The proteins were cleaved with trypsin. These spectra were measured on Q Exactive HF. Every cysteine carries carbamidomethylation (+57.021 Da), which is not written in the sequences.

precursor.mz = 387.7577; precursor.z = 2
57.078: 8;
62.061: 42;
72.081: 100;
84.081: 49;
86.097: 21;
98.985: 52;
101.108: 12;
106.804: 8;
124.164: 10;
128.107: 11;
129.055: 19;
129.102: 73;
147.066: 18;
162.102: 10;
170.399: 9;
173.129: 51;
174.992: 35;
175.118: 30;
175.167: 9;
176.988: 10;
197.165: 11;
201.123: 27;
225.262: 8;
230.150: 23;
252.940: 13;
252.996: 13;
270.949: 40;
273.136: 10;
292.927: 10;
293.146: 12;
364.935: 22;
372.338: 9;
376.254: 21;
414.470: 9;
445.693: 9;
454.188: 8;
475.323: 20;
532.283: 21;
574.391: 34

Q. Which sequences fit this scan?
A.
1. VTVVTKK | high

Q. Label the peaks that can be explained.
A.
  376.254 y3+
  475.323 y4+
  574.391 y5+
  201.123 b2+
  129.102 y1-H2O+
  173.129 a2+
  72.081 imm V
  84.081 imm K-NH3
  101.108 imm K

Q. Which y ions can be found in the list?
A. y3, y4 and y5.

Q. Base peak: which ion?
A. The peak at m/z 72.081 is imm V: the immonium ion of valine.

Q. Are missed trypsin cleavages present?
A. No cut occurred after K6, so the count is 1.